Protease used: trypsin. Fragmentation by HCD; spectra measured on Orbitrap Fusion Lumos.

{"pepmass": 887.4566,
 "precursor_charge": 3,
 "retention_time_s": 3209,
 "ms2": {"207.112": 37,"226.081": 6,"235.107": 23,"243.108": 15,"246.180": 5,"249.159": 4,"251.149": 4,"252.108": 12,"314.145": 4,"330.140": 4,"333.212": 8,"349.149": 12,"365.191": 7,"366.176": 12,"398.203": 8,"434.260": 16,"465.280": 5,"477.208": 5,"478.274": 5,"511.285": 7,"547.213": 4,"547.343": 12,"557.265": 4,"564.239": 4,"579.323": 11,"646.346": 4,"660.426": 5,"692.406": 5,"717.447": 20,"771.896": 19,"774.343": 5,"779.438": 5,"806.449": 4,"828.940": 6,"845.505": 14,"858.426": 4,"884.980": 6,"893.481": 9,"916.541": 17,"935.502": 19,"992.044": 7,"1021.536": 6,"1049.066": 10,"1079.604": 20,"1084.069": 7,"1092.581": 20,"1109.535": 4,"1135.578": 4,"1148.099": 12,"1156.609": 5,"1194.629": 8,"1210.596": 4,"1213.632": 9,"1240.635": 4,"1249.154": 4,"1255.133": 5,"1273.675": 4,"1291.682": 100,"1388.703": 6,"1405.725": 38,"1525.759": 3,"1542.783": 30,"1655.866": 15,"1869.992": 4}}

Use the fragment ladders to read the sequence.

Precursor m/z 887.4566, charge 3+, neutral mass 2659.348 Da.

y ladder, read from the C-terminal end, beginning with water plus a proton (19.018):
y2 246.180: +227.162 = perhaps K + V (order unknown)
y3 333.212: +87.032 = S
y4 434.260: +101.048 = T
y5 547.343: +113.083 = L/I
y6 660.426: +113.083 = L/I
y7 717.447: +57.021 = G
y8 845.505: +128.058 = Q
y9 916.541: +71.036 = A
y10 1079.604: +163.063 = Y
y11 1194.629: +115.025 = D
y12 1291.682: +97.053 = P
y13 1405.725: +114.043 = N
y14 1542.783: +137.058 = H
y15 1655.866: +113.083 = L/I
y17 1869.992: +214.126 = perhaps L/I + T (order unknown)
Gap from the last y ion to MH+: 790.36 = a gap, not read here

From the N-terminus, the b series, with one proton (1.007) as its origin:
b2 235.107: +234.100 = perhaps A + Y, or F + S, or H + P (order unknown)
b3 349.149: +114.042 = N
b4 477.208: +128.059 = Q
b5 564.239: +87.031 = S

Joining the ladders at b 564.239 and y 1869.992: 227.13 = perhaps A + R, or L/I + N, or Q + V (order unknown)

Together the steps give <234.100>NQS<227.13><214.126>LHNPDYAQGLLTS<227.162>, with each open stretch written as its mass. Mass does not tell L from I, so L stands for either.

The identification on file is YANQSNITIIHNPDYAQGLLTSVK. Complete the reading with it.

234.100: YA, 234.100 by calculation
227.13: NI, 227.127 by calculation
214.126: TI, 214.132 by calculation
227.162: VK, 227.163 by calculation
The whole peptide comes to 2659.361 Da, against 2659.348 measured.

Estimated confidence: high
Fragment ions: 246.180 = y2, 333.212 = y3, 434.260 = y4, 547.343 = y5, 660.426 = y6, 717.447 = y7, 845.505 = y8, 916.541 = y9, 1079.604 = y10, 1194.629 = y11, 1291.682 = y12, 646.346 = y12++, 1405.725 = y13, 1542.783 = y14, 771.896 = y14++, 1655.866 = y15, 884.980 = y16++, 1869.992 = y17, 935.502 = y17++, 992.044 = y18++, 1049.066 = y19++, 1092.581 = y20++, 1156.609 = y21++, 1213.632 = y22++, 1249.154 = y23++, 235.107 = b2, 349.149 = b3, 477.208 = b4, 564.239 = b5, 1273.675 = y12-H2O, 1388.703 = y13-NH3, 1525.759 = y14-NH3, 1084.069 = y20-NH3++, 1148.099 = y21-NH3++, 1240.635 = y23-NH3++, 547.213 = b5-NH3, 774.343 = b7-NH3, 207.112 = a2, 243.108 = int NQ, 251.149 = int IH, 252.108 = int HN, 314.145 = int ANQ, 330.140 = int NQS, 365.191 = int IHN, 465.280 = int TIIH, 478.274 = int IIHN